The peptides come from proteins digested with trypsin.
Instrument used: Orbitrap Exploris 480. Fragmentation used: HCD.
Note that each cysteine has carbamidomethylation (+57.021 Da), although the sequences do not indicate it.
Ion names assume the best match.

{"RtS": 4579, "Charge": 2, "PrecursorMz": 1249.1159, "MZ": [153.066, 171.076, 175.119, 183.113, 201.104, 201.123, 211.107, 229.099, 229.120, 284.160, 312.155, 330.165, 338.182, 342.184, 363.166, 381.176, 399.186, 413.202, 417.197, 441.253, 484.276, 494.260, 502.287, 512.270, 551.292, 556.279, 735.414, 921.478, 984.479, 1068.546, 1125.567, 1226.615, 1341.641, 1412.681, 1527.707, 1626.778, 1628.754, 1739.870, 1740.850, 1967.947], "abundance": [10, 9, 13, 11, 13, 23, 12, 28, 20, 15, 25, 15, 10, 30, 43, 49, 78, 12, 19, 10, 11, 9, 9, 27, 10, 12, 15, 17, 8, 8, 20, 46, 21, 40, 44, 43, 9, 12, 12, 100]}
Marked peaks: y1 (175.119); internal PM-CO (201.104); a2 (201.123); b2-H2O (211.107); internal PM (229.099); b2 (229.120); b3-H2O (312.155); b3 (330.165); y2 (338.182); internal IPM (342.184); internal TGFG (363.166); b4-H2O (399.186); b4 (417.197); internal PMIV (441.253); b5-H2O (512.270); y4 (551.292); internal PMIVD (556.279); y6 (735.414); y8 (921.478); y18^2 (984.479); y9 (1068.546); y10 (1125.567); y11 (1226.615); y12 (1341.641); y13 (1412.681); y14 (1527.707); y15 (1626.778); y16 (1739.870); y18 (1967.947)
Candidate: EVTSIPMIVDADTGFGEAINVYR
Reliability: 99%
Mods: none; Calculated mass: 2496.2206 Da; Intensity explained: 83%